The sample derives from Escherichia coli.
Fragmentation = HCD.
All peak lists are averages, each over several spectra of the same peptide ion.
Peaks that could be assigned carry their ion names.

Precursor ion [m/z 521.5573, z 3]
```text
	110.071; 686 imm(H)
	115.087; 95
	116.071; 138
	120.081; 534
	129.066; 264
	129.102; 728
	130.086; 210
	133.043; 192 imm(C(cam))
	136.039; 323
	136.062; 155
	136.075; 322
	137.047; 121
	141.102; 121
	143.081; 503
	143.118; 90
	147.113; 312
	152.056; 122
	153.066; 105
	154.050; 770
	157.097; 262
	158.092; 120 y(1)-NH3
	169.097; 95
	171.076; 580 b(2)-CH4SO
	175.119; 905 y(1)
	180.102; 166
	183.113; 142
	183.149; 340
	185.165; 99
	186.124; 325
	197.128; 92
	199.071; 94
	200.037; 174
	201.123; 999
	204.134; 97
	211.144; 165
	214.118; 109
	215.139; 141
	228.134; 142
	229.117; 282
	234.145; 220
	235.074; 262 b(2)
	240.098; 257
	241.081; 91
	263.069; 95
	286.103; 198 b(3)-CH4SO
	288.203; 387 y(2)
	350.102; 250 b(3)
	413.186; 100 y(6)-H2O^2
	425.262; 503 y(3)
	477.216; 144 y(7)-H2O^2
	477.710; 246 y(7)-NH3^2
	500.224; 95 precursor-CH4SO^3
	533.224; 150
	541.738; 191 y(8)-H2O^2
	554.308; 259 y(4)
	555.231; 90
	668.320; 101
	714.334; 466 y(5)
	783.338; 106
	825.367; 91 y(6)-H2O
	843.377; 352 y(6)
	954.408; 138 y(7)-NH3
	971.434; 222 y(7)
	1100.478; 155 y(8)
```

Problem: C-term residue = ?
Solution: Arginine [R].

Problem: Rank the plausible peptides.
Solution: SM[+15.9949]DLEQEC[+57.0215]EHLR
Reliability: 99%
Also possible: n/a

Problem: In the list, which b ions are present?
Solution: b2 and b3.